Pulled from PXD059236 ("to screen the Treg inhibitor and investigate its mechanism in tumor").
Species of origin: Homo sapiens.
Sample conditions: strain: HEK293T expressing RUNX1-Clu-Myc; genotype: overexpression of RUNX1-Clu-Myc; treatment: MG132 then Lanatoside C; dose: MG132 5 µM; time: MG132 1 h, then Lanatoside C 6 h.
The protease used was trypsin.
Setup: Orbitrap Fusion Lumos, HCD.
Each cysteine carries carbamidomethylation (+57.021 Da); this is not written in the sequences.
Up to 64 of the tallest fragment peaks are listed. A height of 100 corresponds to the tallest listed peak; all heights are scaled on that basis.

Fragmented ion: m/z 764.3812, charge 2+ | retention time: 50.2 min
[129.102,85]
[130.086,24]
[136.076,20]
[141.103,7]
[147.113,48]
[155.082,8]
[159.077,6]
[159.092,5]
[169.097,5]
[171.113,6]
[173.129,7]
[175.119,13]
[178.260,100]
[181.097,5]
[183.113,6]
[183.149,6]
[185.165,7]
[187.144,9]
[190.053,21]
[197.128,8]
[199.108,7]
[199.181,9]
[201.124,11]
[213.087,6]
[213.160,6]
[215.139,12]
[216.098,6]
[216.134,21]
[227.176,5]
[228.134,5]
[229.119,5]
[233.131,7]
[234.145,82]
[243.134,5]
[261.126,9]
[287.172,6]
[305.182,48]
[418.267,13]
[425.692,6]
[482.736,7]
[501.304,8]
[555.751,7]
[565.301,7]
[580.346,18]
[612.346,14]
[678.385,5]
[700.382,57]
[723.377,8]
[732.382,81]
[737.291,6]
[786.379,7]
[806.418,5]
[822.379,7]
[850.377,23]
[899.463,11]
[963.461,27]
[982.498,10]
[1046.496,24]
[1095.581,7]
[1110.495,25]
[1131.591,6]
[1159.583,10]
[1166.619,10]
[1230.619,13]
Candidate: [Acetyl]-M[Oxidation]DFREILM[Oxidation]IASK (confidence 0.99)
Monoisotopic mass: 1526.7473 Da
Precursor mass error: +0.4 ppm
Bond coverage: 9 of 11
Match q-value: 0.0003
Order not shown by the fragments: F3-E5
Peaks accounted for: y1-H2O (129.102); y1-NH3 (130.086); y1 (147.113); b1 (190.053); y2-H2O (216.134); y2 (234.145); y3-H2O (287.172); y3 (305.182); y4 (418.267); b6^2 (425.692); y5-CH4SO (501.304); b8^2 (555.751); y5 (565.301); y10-CH4SO^2 (580.346); y10^2 (612.346); y6 (678.385); prec-CH4SO^2 (732.382); b5 (737.291); b6-CH4SO (786.379); a6 (822.379); b6 (850.377); b7-CH4SO (899.463); b7 (963.461); b8-CH4SO (1046.496); b8 (1110.495); b9-CH4SO (1159.583); b10-CH4SO (1230.619)